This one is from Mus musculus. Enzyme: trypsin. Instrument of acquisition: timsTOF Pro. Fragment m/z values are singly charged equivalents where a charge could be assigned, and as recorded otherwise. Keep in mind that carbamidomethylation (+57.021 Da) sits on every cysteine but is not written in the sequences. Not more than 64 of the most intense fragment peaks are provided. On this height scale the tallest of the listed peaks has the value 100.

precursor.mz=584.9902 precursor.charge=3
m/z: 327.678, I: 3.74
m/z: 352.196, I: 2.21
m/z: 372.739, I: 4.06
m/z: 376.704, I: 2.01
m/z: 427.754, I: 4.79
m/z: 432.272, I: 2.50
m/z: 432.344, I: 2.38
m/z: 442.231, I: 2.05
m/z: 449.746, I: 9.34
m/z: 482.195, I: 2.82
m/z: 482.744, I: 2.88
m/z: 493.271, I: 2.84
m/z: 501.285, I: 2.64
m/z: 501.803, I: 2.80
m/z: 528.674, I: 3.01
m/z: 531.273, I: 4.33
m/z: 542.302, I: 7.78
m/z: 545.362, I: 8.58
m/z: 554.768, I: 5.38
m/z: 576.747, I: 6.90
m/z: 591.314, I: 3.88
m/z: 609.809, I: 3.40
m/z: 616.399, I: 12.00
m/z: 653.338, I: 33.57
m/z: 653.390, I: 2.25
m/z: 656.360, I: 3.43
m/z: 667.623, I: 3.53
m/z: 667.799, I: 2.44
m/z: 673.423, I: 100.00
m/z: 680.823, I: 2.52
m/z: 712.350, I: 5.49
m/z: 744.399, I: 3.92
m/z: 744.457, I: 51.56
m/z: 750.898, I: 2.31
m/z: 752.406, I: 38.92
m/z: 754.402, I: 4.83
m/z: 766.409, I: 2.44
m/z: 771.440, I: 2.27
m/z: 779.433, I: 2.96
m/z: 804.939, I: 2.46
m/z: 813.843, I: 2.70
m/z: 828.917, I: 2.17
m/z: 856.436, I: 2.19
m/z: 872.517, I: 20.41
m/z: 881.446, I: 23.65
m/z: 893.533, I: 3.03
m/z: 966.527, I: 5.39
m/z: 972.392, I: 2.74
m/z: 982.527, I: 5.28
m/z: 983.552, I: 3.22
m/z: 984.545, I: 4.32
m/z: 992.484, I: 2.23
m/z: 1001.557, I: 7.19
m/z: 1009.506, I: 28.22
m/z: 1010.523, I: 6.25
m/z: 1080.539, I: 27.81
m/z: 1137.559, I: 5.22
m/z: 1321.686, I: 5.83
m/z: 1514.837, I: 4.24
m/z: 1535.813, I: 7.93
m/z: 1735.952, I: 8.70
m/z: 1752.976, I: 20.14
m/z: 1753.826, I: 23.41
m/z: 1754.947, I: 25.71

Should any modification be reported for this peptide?
Yes, the following: hydroxyisobutyrylation on K14.

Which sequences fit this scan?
{"THLPGFVEQAGALK[hydroxyisobutyryl]AK": "85%"}

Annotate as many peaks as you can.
{"b3+": 352.196, "b7++": 376.704, "y9++": 501.285, "y10-NH3++": 542.302, "y4+": 545.362, "y5+": 616.399, "b6+": 653.338, "y6+": 673.423, "y7+": 744.457, "b7+": 752.406, "y8+": 872.517, "b8+": 881.446, "y9-H2O+": 983.552, "b9-NH3+": 992.484, "y9+": 1001.557, "b9+": 1009.506, "b10+": 1080.539, "b11+": 1137.559, "b13+": 1321.686, "y14+": 1514.837, "b14+": 1535.813}

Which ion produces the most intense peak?
mz=673.423; ion=y6+; description=the last 6 residues (GALKAK), charge 1+

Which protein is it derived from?
Peroxiredoxin-5, mitochondrial (Prdx5, P99029), residues 99 to 114.

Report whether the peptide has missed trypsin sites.
No missed cleavages.

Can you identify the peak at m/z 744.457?
Assignment for m/z 744.457: y7+, i.e. the last 7 residues (AGALKAK), charge 1+.